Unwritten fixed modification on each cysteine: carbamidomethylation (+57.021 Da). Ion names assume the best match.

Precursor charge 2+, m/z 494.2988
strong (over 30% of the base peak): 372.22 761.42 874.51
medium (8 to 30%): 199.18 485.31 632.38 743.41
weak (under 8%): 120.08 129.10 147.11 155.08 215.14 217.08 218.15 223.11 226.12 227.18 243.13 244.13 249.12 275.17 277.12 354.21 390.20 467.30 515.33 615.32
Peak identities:
ion	m/z
y1	147.11
y2	218.15
y3	275.17
y4	372.22
y5	485.31
y6	632.38
y7	761.42
y8	874.51
b2	227.18
y1-H2O	129.10
y4-H2O	354.21
y7-H2O	743.41
a2	199.18
int(PG)	155.08
int(LE-CO)	215.14
int(LE)	243.13
int(EF-CO)	249.12
int(EF)	277.12
int(LEF)	390.20
immonium F	120.08
Top candidate: ILEFLPGAK
ID confidence: high
Modified residues: none | Chemical formula: C48H78N10O12 | Theoretical neutral mass: 986.5801 Da | Mass error: +3.0 ppm | Share of listed intensity explained: 95% | Bonds covered: 8 of 8 | Neutral mass: 986.583 Da | Order not shown by the fragments: none

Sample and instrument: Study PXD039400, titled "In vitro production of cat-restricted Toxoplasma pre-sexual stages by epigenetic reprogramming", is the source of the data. Organisms in this study: Homo sapiens and Toxoplasma gondii RH. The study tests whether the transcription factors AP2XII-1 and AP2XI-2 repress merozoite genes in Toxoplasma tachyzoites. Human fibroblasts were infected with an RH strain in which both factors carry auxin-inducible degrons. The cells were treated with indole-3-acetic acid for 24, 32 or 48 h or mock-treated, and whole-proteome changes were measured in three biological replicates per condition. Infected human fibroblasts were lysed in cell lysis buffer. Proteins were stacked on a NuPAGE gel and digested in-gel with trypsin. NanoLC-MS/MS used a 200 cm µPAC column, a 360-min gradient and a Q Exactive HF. Sample conditions: strain: RH AP2XII-1 mAID / AP2XI-2 mAID; material: infected human foreskin fibroblast cells; genotype: AP2XII-1 and AP2XI-2 conditional double knockdown (auxin-inducible degron); treatment: indole-3-acetic acid (AP2 depletion); time: 48 h; medium: DMEM with 10% fetal bovine serum. Proteins were cut into peptides with trypsin. Instrument: Q Exactive HF.